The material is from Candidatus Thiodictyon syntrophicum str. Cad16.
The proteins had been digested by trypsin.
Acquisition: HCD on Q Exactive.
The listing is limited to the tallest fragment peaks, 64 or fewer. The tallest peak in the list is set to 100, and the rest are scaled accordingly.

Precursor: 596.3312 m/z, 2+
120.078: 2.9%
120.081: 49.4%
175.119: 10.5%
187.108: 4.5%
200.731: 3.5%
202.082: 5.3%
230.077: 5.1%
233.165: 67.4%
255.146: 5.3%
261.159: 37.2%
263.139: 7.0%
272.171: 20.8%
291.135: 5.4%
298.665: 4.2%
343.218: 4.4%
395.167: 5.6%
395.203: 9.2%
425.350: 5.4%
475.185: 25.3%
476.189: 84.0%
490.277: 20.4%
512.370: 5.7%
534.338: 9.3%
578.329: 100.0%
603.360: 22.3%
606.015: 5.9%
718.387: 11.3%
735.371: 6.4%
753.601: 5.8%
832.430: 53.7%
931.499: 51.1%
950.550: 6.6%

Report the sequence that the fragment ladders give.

Precursor record: m/z 596.3312 | charge 2+ | neutral mass 1190.648 Da.

y ladder from the C-terminus, baseline water + proton = 19.018:
y1 175.119: +156.101 = R
y2 272.171: +97.052 = P
y4 490.277: +218.106 = possibly A + F
y5 603.360: +113.083 = L/I
y6 718.387: +115.027 = D
y7 832.430: +114.043 = N
y8 931.499: +99.069 = V
From the end of the y ladder to the whole peptide (MH+): 260.16 = possibly F + L/I

Sequence with mass gaps: <gap 260.16>VNDL<gap 218.106>PR. Leu and Ile weigh the same, so both are written L.

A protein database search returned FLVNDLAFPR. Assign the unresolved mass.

Gap 260.16 -> FL (260.152)
Gap 218.106 -> AF (218.106)
Calculated mass 1190.645 Da; observed 1190.648 Da.

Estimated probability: 99%
Ions assigned: imm(F) at 120.081, y1 at 175.119, int ND-CO at 202.082, int ND at 230.077, a2 at 233.165, y2-NH3 at 255.146, b2 at 261.159, y2 at 272.171, y4 at 490.277, y5 at 603.360, y6 at 718.387, y7 at 832.430, y8 at 931.499